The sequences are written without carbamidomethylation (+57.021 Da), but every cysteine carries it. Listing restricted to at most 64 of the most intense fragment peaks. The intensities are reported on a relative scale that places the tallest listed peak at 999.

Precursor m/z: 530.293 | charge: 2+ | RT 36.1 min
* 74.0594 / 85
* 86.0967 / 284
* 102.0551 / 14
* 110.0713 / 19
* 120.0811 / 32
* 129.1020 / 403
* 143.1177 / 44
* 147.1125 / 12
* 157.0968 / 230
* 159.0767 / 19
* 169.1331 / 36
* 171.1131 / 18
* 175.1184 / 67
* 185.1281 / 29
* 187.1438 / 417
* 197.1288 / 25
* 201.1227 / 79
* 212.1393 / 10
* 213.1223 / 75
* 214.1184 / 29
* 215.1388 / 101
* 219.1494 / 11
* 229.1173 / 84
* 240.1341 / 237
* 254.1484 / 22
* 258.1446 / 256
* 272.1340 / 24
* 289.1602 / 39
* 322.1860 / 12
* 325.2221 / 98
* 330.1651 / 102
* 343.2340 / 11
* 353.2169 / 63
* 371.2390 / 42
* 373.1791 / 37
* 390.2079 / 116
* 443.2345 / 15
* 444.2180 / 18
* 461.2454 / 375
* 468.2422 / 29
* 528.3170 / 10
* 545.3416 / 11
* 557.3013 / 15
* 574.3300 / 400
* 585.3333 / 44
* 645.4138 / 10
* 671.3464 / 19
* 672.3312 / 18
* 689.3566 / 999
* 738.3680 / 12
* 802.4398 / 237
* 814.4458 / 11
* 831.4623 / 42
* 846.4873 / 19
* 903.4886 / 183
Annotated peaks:
ion	m/z
y1	175.1184
y2	289.1602
y3	390.2079
y4	461.2454
y5	574.3300
y6	689.3566
y7	802.4398
y8	903.4886
b2	157.0968
b3	258.1446
y2-NH3	272.1340
y3-NH3	373.1791
y4-H2O	443.2345
y4-NH3	444.2180
y5-NH3	557.3013
y6-H2O	671.3464
y6-NH3	672.3312
b3-H2O	240.1341
b4-H2O	353.2169
b5-H2O	468.2422
a2	129.1020
internal-IA	185.1281
internal-TI-CO	187.1438
internal-TI-H2O	197.1288
internal-VT	201.1227
internal-TI	215.1388
internal-ID	229.1173
internal-TID	330.1651
imm(T)	74.0594
imm(L/I)	86.0967
Suggested sequence: GVTIDIATNR
Assignment confidence: 99%
Runners-up: none found
PTMs: none
Chemical formula: C44H78N14O16
Calculated mass: 1058.5720 Da
Bond coverage: 8 of 9
From protein: Elongation factor 1 alpha-like protein (SMACR_06156, A0A8S8ZEB7)
Location: 223-232
Organism: Sordaria macrospora

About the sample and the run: Derived from Sordaria macrospora. Sample conditions: strain: R19027 (wild type); genotype: wild type; genome: PRJNA391581; material: mycelium; time: 7 days; medium: BMM liquid medium; method: trypsin digestion, pH 8. Enzymatic digestion was performed using trypsin.